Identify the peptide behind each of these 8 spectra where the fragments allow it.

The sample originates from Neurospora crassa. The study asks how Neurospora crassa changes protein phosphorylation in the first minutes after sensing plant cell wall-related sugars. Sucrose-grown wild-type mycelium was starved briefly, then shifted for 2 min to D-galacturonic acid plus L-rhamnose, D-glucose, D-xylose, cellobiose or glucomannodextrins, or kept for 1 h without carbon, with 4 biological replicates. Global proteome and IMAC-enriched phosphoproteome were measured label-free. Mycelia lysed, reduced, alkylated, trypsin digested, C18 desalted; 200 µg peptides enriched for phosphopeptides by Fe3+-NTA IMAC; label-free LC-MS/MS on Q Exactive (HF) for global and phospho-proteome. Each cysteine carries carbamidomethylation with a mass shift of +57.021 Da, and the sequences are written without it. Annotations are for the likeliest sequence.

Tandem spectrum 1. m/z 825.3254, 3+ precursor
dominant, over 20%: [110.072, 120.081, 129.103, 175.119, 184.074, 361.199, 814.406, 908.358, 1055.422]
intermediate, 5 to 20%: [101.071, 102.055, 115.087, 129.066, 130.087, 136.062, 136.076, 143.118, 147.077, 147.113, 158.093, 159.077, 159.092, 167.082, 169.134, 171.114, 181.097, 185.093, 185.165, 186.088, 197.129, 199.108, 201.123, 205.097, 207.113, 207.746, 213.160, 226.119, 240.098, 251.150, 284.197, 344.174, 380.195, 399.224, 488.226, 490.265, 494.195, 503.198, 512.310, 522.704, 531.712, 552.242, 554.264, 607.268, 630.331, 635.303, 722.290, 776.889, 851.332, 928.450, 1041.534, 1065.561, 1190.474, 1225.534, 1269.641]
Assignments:
  101.071 int GA-28
  102.055 Imm-E
  110.072 Imm-H
  120.081 Imm-F
  129.066 int GA
  143.118 int GL-28
  158.093 y1-17
  159.092 Imm-W
  171.114 int GL
  175.119 y1
  186.088 int GGA
  205.097 int FG
  251.150 b2
  344.174 y2-17
  361.199 y2
  380.195 b3
  552.242 b5
  607.268 y4
  722.290 y5
  851.332 y6
  908.358 y7
  1055.422 y8
  1225.534 y10
Rank 1: IHEDGS[Phospho]SEEGGAGLFGEDMDWR
ID confidence: 55%
Other contenders: IHEDGSS[Phospho]EEGGAGLFGEDMDWR (45%)
Localization is not certain.
Observed mass: 2472.954 Da

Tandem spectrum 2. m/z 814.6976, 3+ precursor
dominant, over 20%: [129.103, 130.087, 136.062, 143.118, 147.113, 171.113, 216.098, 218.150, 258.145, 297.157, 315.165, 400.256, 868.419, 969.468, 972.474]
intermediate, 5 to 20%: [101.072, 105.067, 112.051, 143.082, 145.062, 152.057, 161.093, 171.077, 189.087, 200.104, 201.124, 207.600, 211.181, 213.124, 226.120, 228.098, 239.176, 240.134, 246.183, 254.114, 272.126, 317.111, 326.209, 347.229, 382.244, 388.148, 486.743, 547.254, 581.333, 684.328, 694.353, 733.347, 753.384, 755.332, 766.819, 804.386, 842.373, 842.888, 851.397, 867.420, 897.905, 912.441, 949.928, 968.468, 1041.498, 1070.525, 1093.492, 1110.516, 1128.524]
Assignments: no assignments
Rank 1: no reliable match
Observed mass: 2441.071 Da

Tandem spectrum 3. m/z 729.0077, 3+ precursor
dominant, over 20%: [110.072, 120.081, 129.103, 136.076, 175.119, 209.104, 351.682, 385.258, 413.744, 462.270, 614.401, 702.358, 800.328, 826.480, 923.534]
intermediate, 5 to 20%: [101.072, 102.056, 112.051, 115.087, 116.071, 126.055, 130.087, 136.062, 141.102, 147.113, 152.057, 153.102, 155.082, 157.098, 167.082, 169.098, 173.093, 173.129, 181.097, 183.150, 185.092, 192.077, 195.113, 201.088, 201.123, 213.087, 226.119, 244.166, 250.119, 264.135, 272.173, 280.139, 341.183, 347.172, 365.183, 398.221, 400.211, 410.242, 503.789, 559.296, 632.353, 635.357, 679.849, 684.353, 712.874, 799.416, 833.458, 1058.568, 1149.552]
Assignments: no assignments
Rank 1: no confident match
Observed mass: 2184.001 Da

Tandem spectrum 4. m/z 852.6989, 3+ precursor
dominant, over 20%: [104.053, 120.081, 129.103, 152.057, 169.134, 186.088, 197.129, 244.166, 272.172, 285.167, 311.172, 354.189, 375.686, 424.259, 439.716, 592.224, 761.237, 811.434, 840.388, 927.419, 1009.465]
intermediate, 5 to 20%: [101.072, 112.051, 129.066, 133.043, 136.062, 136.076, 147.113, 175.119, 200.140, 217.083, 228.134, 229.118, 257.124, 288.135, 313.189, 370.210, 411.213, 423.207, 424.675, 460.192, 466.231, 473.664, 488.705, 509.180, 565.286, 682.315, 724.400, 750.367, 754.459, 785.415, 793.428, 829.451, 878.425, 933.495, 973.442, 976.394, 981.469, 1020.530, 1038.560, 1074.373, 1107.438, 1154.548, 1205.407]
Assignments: no assignments
Rank 1: no confident match
Observed mass: 2555.075 Da

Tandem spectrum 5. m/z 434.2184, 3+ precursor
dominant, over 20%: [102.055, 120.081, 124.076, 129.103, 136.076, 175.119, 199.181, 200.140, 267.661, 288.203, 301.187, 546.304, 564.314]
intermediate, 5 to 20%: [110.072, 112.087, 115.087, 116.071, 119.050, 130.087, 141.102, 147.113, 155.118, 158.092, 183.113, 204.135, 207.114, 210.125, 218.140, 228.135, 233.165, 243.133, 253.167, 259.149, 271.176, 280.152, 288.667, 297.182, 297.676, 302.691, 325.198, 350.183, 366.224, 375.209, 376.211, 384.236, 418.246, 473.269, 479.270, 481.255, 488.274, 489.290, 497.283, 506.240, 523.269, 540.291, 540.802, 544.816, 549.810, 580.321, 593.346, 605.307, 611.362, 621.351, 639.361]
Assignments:
  102.055 Imm-E
  112.087 Imm-R-17
  120.081 Imm-F
  158.092 y1-17
  175.119 y1
  200.140 a2
  210.125 b2-18
  218.140 y3^2+
  228.135 b2
  271.176 y2-17
  288.203 y2
  366.224 b3-18
  384.236 b3
  418.246 y3-17
  488.274 y8-98^2+
  540.291 b5-98
  544.816 y9-98^2+
  546.304 y4-18
  564.314 y4
  639.361 b6-98
Rank 1: NIRSS[Phospho]VEFLR
ID confidence: 50%
Other contenders: NIRS[Phospho]SVEFLR (50%)
Localization is not certain.
Observed mass: 1299.633 Da

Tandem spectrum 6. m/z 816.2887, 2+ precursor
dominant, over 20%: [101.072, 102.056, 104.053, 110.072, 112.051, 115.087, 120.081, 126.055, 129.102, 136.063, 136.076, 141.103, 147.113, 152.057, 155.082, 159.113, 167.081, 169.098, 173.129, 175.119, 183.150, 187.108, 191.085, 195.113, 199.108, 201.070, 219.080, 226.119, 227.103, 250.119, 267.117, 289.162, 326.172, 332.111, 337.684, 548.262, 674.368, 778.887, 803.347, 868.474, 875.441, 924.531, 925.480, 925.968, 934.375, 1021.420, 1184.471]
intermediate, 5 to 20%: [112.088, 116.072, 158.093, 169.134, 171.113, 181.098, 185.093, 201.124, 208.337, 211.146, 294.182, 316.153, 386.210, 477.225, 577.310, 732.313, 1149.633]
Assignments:
  104.053 Imm-M
  112.088 Imm-R-17
  136.076 Imm-Y
  158.093 y1-17
  175.119 y1
  191.085 a2
  201.070 b2-18
  219.080 b2
  289.162 y3
  332.111 b3-18
  477.225 y5
  548.262 y6
  732.313 y8-98
  803.347 y9-98
  1021.420 y11-98
Rank 1: MSMYSMAS[Phospho]DAGMGGR
ID confidence: 99%
PTMs: phosphorylation on S8; Observed mass: 1630.563 Da

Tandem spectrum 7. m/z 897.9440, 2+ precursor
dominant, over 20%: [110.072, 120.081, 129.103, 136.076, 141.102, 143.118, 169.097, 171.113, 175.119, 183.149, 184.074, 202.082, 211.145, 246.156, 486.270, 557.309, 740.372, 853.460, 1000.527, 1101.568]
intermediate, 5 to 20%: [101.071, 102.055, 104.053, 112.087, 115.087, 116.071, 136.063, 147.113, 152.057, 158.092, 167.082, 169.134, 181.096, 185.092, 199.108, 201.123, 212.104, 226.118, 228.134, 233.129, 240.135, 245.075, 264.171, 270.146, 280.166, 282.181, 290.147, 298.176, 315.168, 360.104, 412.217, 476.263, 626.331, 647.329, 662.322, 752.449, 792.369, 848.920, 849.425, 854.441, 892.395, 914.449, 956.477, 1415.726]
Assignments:
  112.087 Imm-R-17
  120.081 Imm-F
  141.102 a2
  158.092 y1-17
  169.097 b2
  175.119 y1
  183.149 int PL-28
  184.074 int SN-18
  201.123 int LS
  202.082 int SN
  211.145 int PL
  228.134 int NL
  264.171 b3-18
  280.166 int PLS-18
  282.181 b3
  290.147 y2
  298.176 int PLS
  315.168 int LSN
  412.217 int PLSN
  486.270 y4
  557.309 y5
  626.331 y6-98
  740.372 y7-98
  853.460 y8-98
  1000.527 y9-98
  1101.568 y10-98
  1415.726 y13-98
Rank 1: APLSNLTFINS[Phospho]APVDR
ID confidence: 99%
PTMs: phosphorylation on S11; Observed mass: 1793.873 Da

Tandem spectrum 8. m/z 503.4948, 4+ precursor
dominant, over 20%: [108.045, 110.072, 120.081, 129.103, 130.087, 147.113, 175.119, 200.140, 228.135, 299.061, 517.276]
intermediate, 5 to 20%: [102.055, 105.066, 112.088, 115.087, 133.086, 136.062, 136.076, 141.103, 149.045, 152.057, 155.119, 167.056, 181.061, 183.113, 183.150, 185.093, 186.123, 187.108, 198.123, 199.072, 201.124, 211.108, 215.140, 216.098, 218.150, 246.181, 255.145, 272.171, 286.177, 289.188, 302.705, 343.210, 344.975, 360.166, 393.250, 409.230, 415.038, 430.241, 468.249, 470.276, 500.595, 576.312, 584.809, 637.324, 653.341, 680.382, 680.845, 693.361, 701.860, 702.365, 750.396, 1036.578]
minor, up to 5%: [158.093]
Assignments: no assignments
Rank 1: no peptide assigned
Observed mass: 2009.950 Da